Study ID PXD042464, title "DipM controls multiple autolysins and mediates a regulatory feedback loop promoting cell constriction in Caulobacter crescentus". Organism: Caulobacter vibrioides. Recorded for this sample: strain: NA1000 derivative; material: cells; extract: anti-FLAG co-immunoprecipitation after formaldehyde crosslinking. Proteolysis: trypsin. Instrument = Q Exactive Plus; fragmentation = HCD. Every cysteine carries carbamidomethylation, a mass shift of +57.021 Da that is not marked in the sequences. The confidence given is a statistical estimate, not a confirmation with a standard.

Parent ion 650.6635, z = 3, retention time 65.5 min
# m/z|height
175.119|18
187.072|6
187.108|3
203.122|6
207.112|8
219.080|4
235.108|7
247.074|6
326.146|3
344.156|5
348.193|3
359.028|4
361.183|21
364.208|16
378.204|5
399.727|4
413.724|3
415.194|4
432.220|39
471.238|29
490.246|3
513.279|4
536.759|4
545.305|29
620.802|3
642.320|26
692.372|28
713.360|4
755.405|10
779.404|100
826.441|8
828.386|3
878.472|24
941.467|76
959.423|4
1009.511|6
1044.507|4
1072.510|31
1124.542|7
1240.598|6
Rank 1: LGRGEEIADMVSFLAGER
Chance of being right: 99%
Mods: none
Elemental formula: C83H136N24O28S
Theoretical neutral mass: 1948.9677 Da
Precursor error: +0.5 ppm
Matched intensity: 92%
Bonds covered: 12 of 17
Source protein: Acetoacetyl-CoA reductase (CCNA_00545, A0A0H3C629)
Residues: 205-222
Species: Caulobacter vibrioides
Peak labels: 175.119 (y1 +R), 361.183 (y3 +GE), 432.220 (y4 +A), 545.305 (y5 +L), 692.372 (y6 +F), 779.404 (y7 +S), 878.472 (y8 +V), 1009.511 (y9 +M), 1124.542 (y10 +D), 513.279 (b5), 642.320 (b6 +E), 755.405 (b7 +I), 378.204 (b7++), 826.441 (b8 +A), 413.724 (b8++), 941.467 (b9 +D), 471.238 (b9++), 1072.510 (b10 +M), 536.759 (b10++), 344.156 (y3-NH3), 415.194 (y4-NH3), 1240.598 (b12-H2O), 620.802 (b12-H2O++), 1044.507 (a10), 187.072 (int. GE), 187.108 (int. VS), 207.112 (int. SF-CO), 219.080 (int. DM-CO), 235.108 (int. SF), 247.074 (int. DM), 348.193 (int. SFL)